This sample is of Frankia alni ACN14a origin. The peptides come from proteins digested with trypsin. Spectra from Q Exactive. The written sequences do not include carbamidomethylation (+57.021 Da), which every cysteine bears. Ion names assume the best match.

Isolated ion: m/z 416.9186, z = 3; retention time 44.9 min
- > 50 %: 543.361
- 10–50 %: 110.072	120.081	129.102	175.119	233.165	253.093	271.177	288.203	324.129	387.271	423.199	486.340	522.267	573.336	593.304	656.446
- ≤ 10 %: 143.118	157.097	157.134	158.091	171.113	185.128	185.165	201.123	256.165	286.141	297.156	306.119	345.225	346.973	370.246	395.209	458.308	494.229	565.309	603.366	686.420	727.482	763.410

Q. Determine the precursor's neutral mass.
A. In daltons, 1247.734, from (m/z − 1.00728) × 3.

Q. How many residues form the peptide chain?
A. 12 residues.

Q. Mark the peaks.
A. 175.12 y1 +R | 288.20 y2 +I | 387.27 y3 +V | 486.34 y4 +V | 543.36 y5 +G | 656.45 y6 +L | 727.48 y7 +A | 253.09 b2 +HD | 324.13 b3 +A | 423.20 b4 +V | 522.27 b5 +V | 593.30 b6 +A | 297.16 b6²⁺ | 763.41 b8 +LG | 158.09 y1-NH3 | 271.18 y2-NH3 | 370.25 y3-NH3 | 306.12 b3-H2O | 565.31 a6 | 129.10 int. GV-CO | 143.12 int. AV-CO | 157.10 int. GV | 157.13 int. AL-CO | 171.11 int. AV | 185.13 int. AL | 256.17 int. GVV | 286.14 int. DAV | 110.07 immonium H

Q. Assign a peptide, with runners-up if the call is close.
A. HDAVVALGVVIR
Est. probability: 99%